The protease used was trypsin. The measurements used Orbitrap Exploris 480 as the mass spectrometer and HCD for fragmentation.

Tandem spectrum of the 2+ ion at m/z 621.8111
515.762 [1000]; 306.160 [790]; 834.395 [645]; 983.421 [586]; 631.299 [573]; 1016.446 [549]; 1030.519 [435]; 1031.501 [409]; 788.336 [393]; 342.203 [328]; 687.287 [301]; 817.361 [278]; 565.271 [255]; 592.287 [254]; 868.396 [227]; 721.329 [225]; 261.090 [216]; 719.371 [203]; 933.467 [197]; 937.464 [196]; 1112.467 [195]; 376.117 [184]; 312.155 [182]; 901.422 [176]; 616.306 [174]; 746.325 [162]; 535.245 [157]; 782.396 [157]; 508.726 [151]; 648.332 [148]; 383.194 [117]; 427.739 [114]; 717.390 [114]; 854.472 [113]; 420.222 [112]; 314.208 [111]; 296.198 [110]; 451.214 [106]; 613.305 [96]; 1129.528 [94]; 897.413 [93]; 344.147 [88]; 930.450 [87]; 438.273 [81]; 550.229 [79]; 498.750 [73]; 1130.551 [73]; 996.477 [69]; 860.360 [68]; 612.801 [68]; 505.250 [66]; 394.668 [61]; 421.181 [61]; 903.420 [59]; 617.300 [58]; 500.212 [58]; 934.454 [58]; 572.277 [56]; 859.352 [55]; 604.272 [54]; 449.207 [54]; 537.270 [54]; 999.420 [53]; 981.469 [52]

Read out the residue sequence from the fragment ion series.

The precursor has m/z 621.8111 and charge 2+, which gives a neutral mass of 1241.608 Da.

The y ladder begins at 19.018 (water plus a proton) and is read from the C-terminus:
y2 306.160: +287.142 = perhaps M + R, or T + W (order unknown)
y3 421.181: +115.021 = D
y4 550.229: +129.048 = E
y5 687.287: +137.058 = H
y6 788.336: +101.049 = T
y7 901.422: +113.086 = L/I
y8 1016.446: +115.024 = D
y9 1129.528: +113.082 = L/I
From the last y ion to the whole peptide (MH+): 113.09 = L/I

b ladder, read from the N-terminal end, beginning with a proton (1.007):
b 342.203: +341.196 = a stretch that the mass alone does not identify
b 937.464: +595.261 = a stretch that the mass alone does not identify
Delta mass, final b ion to full peptide (MH+ minus water): 287.14 = perhaps M + R, or T + W (order unknown)

Sequence with mass gaps: LLDLTHED[287.142 Da]. Read L as L or I.

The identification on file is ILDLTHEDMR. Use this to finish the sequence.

The gap of 287.142 is MR, calculated 287.142.
Peptide mass: 1241.607 Da (calculated).

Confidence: 0.99
Matched peaks: 306.160 y2; 314.208 a3; 342.203 b3; 344.147 y5^2; 376.117 internal-EDM; 394.668 y6^2; 421.181 y3; 451.214 y7^2; 500.212 y8-17^2; 508.726 y8^2; 550.229 y4; 565.271 y9^2; 612.801 precursor-18^2; 613.305 precursor-18^2 iso1; 687.287 y5; 788.336 y6; 901.422 y7; 937.464 b8; 999.420 y8-17; 1016.446 y8; 1129.528 y9